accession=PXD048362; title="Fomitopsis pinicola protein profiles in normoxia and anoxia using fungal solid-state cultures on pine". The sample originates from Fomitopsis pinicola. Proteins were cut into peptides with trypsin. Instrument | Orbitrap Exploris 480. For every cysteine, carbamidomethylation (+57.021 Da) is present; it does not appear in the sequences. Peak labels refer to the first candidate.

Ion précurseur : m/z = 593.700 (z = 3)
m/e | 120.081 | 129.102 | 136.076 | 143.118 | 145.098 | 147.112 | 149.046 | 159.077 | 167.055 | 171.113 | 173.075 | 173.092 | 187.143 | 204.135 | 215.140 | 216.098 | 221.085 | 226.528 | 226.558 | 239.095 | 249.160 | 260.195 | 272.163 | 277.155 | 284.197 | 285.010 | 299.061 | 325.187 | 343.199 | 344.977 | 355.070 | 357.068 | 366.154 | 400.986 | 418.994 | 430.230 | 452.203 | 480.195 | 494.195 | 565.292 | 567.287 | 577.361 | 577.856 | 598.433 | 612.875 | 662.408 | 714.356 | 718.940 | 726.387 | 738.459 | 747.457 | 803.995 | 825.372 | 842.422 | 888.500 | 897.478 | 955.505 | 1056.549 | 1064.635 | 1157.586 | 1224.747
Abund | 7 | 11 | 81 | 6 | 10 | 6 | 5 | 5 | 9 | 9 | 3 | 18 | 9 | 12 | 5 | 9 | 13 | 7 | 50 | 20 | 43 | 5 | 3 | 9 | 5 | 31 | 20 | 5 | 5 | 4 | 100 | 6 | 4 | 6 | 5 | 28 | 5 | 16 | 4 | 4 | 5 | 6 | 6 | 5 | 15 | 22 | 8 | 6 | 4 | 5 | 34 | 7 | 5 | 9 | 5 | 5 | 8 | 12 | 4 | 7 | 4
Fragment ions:
- 147.112: y(1) +K
- 260.195: y(2) +L
- 187.143: y(3)^2 +L
- 598.433: y(5) +KP
- 577.361: y(11)^2
- 1224.747: y(12) +A
- 612.875: y(12)^2
- 662.408: y(13)^2 +V
- 718.940: y(14)^2 +I
- 747.457: y(15)^2 +G
- 803.995: y(16)^2 +I
- 173.092: b(2) +AT
- 343.199: b(4) +IG
- 129.102: y(1)-18
- 738.459: y(15)-18^2
- 325.187: b(4)-18
- 145.098: a(2)
- 284.197: int IGI
Candidates, best first:
1. ATIGIVAGGGRIDKPLLK, almost certain, 99%
Mods: none | Monoisotopic mass: 1778.0778 Da | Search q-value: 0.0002 | Measured neutral mass: 1778.078 Da | Order not shown by the fragments: A1-T2, G8-D13, K14-P15
Likely interfering peptide: YLTGGETTLQFHPEGK, charge 3, m/z 593.30; its peaks: y(2) 204.135, b(2) 277.155, y(4) 430.230, y(5) 567.287, y(6) 714.356, y(9) 1056.549, y(10) 1157.586